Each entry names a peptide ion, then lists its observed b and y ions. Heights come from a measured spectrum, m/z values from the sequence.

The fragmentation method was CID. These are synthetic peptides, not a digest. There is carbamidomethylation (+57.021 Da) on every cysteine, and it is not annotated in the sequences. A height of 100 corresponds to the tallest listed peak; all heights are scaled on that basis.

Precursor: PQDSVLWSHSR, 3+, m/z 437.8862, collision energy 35
(175.119,5%) y1
(200.109,11%) y3²⁺
(226.119,18%) b2
(243.625,23%) y4²⁺
(262.151,18%) y2
(336.664,52%) y5²⁺
(341.146,24%) b3
(393.206,23%) y6²⁺
(399.210,40%) y3
(428.178,30%) b4
(442.741,1%) y7²⁺
(486.242,100%) y4
(486.257,100%) y8²⁺
(525.754,6%) b9²⁺
(527.246,30%) b5
(543.770,98%) y9²⁺
(607.799,32%) y10²⁺
(640.330,46%) b6
(672.321,55%) y5
(785.405,6%) y6
(826.409,4%) b7
(884.474,1%) y7
(913.441,1%) b8
(971.506,1%) y8

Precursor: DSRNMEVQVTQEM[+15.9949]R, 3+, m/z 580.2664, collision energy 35
(175.119,2%) y1
(203.066,1%) b2
(226.102,1%) y3²⁺
(290.131,1%) y4²⁺
(322.154,7%) y2
(340.655,17%) y5²⁺
(359.167,1%) b3
(367.150,2%) b6²⁺
(390.189,13%) y6²⁺
(416.685,18%) b7²⁺
(451.197,21%) y3
(454.219,11%) y7²⁺
(473.210,5%) b4
(480.714,52%) b8²⁺
(503.753,8%) y8²⁺
(530.248,100%) b9²⁺
(604.251,2%) b5
(633.794,1%) y10²⁺
(644.801,14%) b11²⁺
(680.303,65%) y5
(690.816,1%) y11²⁺
(709.322,11%) b12²⁺
(733.293,15%) b6
(779.372,32%) y6
(782.840,11%) b13²⁺
(812.383,1%) y13²⁺
(832.362,17%) b7
(907.430,10%) y7
(960.420,15%) b8
(1006.499,1%) y8
(1059.489,9%) b9
(1160.536,1%) b10

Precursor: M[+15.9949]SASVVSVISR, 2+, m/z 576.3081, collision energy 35
(175.119,3%) y1
(235.075,27%) b2
(262.151,15%) y2
(281.171,1%) y5²⁺
(306.112,20%) b3
(375.235,37%) y3
(380.240,1%) y7²⁺
(393.144,10%) b4
(474.303,43%) y4
(492.212,16%) b5
(502.790,2%) y10²⁺
(561.336,62%) y5
(591.281,8%) b6
(660.404,100%) y6
(678.313,5%) b7
(759.472,41%) y7
(777.381,6%) b8
(846.504,79%) y8
(890.465,9%) b9
(917.541,27%) y9
(977.497,3%) b10
(1004.573,4%) y10

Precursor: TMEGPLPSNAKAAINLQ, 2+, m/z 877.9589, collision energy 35
(260.160,3%) y2
(362.138,1%) b3
(374.203,10%) y3
(419.159,2%) b4
(487.287,10%) y4
(515.288,1%) y10²⁺
(516.212,1%) b5
(558.325,3%) y5
(563.782,9%) b11²⁺
(563.814,9%) y11²⁺
(599.300,2%) b12²⁺
(629.296,29%) b6
(629.362,29%) y6
(634.819,3%) b13²⁺
(668.883,7%) y13²⁺
(691.361,5%) b14²⁺
(697.394,18%) y14²⁺
(726.349,3%) b7
(748.382,30%) b15²⁺
(757.457,10%) y7
(761.915,40%) y15²⁺
(804.924,100%) b16²⁺
(813.381,14%) b8
(828.494,6%) y8
(927.424,4%) b9
(942.537,4%) y9
(998.461,9%) b10
(1029.569,3%) y10
(1126.556,99%) b11
(1126.621,99%) y11
(1197.593,8%) b12
(1239.706,2%) y12
(1268.630,19%) b13
(1336.758,5%) y13
(1381.714,52%) b14
(1393.780,4%) y14
(1495.757,15%) b15
(1522.822,2%) y15
(1608.841,3%) b16

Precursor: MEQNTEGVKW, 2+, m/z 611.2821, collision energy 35
(205.097,11%) y1
(261.090,13%) b2
(333.192,100%) y2
(389.149,7%) b3
(432.261,4%) y3
(481.241,13%) y8²⁺
(489.282,20%) y4
(503.192,6%) b4
(509.237,3%) b9²⁺
(545.762,3%) y9²⁺
(604.240,3%) b5
(618.325,4%) y5
(719.372,7%) y6
(733.282,10%) b6
(790.304,2%) b7
(833.415,21%) y7
(889.372,71%) b8
(961.474,33%) y8
(1017.467,23%) b9
(1090.516,3%) y9

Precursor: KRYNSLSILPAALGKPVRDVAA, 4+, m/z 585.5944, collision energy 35
(188.108,1%) b4³⁺
(217.119,1%) b5³⁺
(260.160,1%) y3
(266.148,1%) y5²⁺
(281.658,1%) b4²⁺
(285.203,2%) b2
(315.682,1%) y6²⁺
(321.519,1%) b8³⁺
(325.174,2%) b5²⁺
(342.542,1%) y10³⁺
(359.213,9%) b9³⁺
(364.208,13%) y7²⁺
(366.221,1%) y11³⁺
(375.187,1%) y4
(381.716,12%) b6²⁺
(391.564,1%) b10³⁺
(415.243,1%) b11³⁺
(422.251,18%) y13³⁺
(425.233,5%) b7²⁺
(428.256,1%) y8²⁺
(448.267,1%) b3
(456.767,2%) y9²⁺
(459.945,8%) y14³⁺
(481.775,12%) b8²⁺
(495.624,2%) b14³⁺
(513.309,3%) y10²⁺
(531.289,2%) y5
(538.317,29%) b9²⁺
(538.323,29%) b15³⁺
(548.827,5%) y11²⁺
(562.310,5%) b4
(564.345,2%) y17³⁺
(593.356,1%) y18³⁺
(603.696,1%) b17³⁺
(622.362,2%) b11²⁺
(630.357,1%) y6
(631.370,2%) y19³⁺
(632.872,85%) y13²⁺
(649.342,4%) b5
(657.880,9%) b12²⁺
(685.725,1%) y20³⁺
(689.414,46%) y14²⁺
(694.072,1%) b19³⁺
(714.422,10%) b13²⁺
(727.095,33%) b20³⁺
(727.410,33%) y7
(737.758,3%) y21³⁺
(742.933,9%) b14²⁺
(745.956,32%) y15²⁺
(750.774,2%) b21³⁺
(762.426,7%) b6
(789.472,100%) y16²⁺
(806.980,2%) b15²⁺
(846.014,5%) y17²⁺
(849.458,2%) b7
(855.505,1%) y8
(855.507,1%) b16²⁺
(889.530,1%) y18²⁺
(912.526,5%) y9
(946.552,2%) y19²⁺
(962.542,4%) b8
(1025.610,1%) y10
(1040.605,1%) b19²⁺
(1075.626,3%) b9
(1096.647,1%) y11
(1167.684,1%) y12
(1172.679,1%) b10
(1243.716,1%) b11
(1264.737,1%) y13
(1314.753,1%) b12
(1377.821,1%) y14
(1427.837,1%) b13
(1484.858,1%) b14